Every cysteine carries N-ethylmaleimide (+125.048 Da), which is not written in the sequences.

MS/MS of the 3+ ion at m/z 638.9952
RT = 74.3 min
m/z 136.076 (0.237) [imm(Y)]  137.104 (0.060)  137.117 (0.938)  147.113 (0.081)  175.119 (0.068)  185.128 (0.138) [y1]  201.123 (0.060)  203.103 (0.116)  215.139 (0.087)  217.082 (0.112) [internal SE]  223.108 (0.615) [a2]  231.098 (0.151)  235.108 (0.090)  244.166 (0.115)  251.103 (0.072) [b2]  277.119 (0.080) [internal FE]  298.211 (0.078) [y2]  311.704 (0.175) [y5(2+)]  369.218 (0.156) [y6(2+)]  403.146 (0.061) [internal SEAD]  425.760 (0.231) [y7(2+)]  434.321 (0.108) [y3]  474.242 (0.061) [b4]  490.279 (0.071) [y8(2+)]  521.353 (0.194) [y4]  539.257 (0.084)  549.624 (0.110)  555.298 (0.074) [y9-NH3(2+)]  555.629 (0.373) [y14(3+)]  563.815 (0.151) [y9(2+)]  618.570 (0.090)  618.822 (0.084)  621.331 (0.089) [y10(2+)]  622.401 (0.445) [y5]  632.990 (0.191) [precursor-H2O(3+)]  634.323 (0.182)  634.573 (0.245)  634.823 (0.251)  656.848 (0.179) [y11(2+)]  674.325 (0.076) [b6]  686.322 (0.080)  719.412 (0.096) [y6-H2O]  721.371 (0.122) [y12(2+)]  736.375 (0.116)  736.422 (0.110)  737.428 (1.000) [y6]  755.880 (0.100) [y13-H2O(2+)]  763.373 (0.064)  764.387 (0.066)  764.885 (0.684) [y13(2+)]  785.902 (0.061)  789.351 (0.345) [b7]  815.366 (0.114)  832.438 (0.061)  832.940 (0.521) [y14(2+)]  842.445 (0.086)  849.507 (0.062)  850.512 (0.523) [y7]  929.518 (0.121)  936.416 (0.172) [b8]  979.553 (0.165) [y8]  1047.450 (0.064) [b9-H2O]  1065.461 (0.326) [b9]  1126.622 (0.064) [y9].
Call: SYK[+8.0142]SEADFEIDTSK[+8.0142]LR[+10.0083]
ID confidence: 0.99
Calculated monoisotopic mass: 1913.9581 Da
Intensity explained: 68%
Bond coverage: 14 of 15
Observed mass: 1913.964 Da

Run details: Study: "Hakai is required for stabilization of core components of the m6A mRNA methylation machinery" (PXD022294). Sample origin: Drosophila melanogaster. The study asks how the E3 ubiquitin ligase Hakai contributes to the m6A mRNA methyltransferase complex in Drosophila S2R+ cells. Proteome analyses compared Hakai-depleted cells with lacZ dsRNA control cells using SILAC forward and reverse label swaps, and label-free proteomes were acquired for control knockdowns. Conditions of this sample: strain: S2R+; material: cells; silac mix: Hakai knockdown (heavy) vs lacZ control knockdown (light), forward. Cleavage enzyme: trypsin. MS2 spectra: HCD, acquired on Q Exactive Plus.